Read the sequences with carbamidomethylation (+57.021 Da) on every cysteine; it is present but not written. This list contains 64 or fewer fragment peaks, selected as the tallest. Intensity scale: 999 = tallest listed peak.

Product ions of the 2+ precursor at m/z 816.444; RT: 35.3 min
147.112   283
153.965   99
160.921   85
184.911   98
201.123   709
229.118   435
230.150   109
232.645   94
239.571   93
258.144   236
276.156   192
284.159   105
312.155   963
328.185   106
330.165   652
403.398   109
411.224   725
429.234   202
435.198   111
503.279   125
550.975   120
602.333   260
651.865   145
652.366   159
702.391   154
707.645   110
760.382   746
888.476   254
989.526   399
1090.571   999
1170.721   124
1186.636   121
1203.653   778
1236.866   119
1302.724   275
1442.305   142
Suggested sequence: DLTVLTTKGAENLEK
Confidence: secure, 99%
Also possible: -
Mods: none
Calculated mass: 1630.8778 Da
Intensity explained: 85%
From protein: OmpA/MotB domain protein (Fjoh_2921, A5FFS2)
Protein positions: 74-88
Species: Flavobacterium johnsoniae
Precursor neutral mass: 1630.873 Da
Assignments: y10 (1090.571); b3-H2O (312.155); y11 (1203.653); y7 (760.382); b4-H2O (411.224); a2 (201.123); b3 (330.165); b2 (229.118); y9 (989.526); y1 (147.112); y12 (1302.724); y11²⁺ (602.333); y8 (888.476); y2-H2O (258.144); b4 (429.234); y2 (276.156); y12²⁺ 13C (652.366); y13²⁺ (702.391); y12²⁺ (651.865); y4 (503.279); y11-NH3 (1186.636); internal-TK (230.150)

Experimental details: The sample material stems from Flavobacterium johnsoniae UW101. The sample: strain: UW101; extract: SDS-PAGE gel bands, trypsin digest. Cleavage enzyme: trypsin. Acquisition was done on Orbitrap Fusion Lumos.